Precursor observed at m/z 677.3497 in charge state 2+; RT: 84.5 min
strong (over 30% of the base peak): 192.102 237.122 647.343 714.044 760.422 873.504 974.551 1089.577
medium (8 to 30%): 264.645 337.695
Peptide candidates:
1. YTDTLITEIER - firm, 99%
PTMs: none
Chemical formula: C59H96N14O22
Monoisotopic mass: 1352.6824 Da
Precursor error: +1.8 ppm
Matched intensity: 78%
Backbone bonds with an ion: 5 of 10
Precursor neutral mass: 1352.685 Da
Order taken from the database: Y1-T2, T7-R11
Ions assigned:
237.122 a2
647.343 y5
760.422 y6
873.504 y7
974.551 y8
1089.577 y9

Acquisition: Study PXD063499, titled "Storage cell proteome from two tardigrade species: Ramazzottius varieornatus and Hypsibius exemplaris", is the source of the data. Organisms in this study: Ramazzottius varieornatus and Hypsibius exemplaris. The peptides come from proteins digested with trypsin. Instrument: Orbitrap Exploris 480, HCD.